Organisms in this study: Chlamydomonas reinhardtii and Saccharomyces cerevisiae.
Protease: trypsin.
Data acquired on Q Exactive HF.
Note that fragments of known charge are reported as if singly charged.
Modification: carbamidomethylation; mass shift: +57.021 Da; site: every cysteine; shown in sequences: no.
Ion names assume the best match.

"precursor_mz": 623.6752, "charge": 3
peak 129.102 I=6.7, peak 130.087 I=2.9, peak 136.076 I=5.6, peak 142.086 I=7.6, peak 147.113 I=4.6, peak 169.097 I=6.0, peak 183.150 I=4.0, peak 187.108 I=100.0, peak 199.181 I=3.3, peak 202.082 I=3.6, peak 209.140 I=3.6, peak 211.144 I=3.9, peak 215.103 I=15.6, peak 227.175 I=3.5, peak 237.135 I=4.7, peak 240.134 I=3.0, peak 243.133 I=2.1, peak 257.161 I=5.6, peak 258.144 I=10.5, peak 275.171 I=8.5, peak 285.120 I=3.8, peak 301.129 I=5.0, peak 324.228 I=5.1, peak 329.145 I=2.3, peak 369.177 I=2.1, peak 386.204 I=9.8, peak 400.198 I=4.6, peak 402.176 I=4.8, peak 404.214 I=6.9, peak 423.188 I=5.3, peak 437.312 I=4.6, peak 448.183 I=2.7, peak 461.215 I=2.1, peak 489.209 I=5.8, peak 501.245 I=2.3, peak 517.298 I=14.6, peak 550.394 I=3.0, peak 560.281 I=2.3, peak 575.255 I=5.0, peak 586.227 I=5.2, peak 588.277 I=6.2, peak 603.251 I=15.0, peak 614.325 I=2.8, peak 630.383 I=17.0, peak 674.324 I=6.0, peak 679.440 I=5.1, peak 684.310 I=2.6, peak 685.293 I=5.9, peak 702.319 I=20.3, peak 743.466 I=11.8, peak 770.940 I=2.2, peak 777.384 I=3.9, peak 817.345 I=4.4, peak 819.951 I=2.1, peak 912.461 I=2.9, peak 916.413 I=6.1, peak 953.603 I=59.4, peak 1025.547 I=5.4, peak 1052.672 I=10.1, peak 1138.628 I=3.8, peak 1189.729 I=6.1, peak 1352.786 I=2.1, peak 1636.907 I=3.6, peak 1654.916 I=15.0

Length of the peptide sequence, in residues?
Its length is 16 residues.

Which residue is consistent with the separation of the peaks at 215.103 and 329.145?
Subtraction gives 114.042, which matches the residue mass of asparagine (N) (114.043).

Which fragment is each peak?
y1-H2O+ = 129.102; y1-NH3+ = 130.087; imm. Y = 136.076; y1+ = 147.113; int PL-CO = 183.150; a2+ = 187.108; int LL-CO = 199.181; int NS = 202.082; int HV-CO = 209.140; int PL = 211.144; b2+ = 215.103; int LL = 227.175; int HV = 237.135; int LE = 243.133; y2-H2O+ = 257.161; y2-NH3+ = 258.144; y2+ = 275.171; int YH = 301.129; int PLL = 324.228; b3+ = 329.145; y3-H2O+ = 386.204; int YHV = 400.198; int TYH = 402.176; y3+ = 404.214; int PLLL = 437.312; int STYH = 489.209; int TYHV = 501.245; y4+ = 517.298; int PLLLL = 550.394; y5+ = 630.383; int PLLLLE = 679.440; y6+ = 743.466; y13++ = 770.940; b7+ = 817.345; b8+ = 916.413; y8+ = 953.603; y9+ = 1052.672; y10+ = 1189.729; y11+ = 1352.786; y14-H2O+ = 1636.907; y14+ = 1654.916

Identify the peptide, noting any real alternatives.
1. DVNSTYHVPLLLLEQK (prob. 0.99)

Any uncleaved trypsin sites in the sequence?
There are none.

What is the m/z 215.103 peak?
At m/z 215.103 the ion is b2+, which denotes the first 2 residues (DV), charge 1+.

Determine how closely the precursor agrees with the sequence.
By calculation the m/z is 623.6754, which means an error of -0.3 ppm.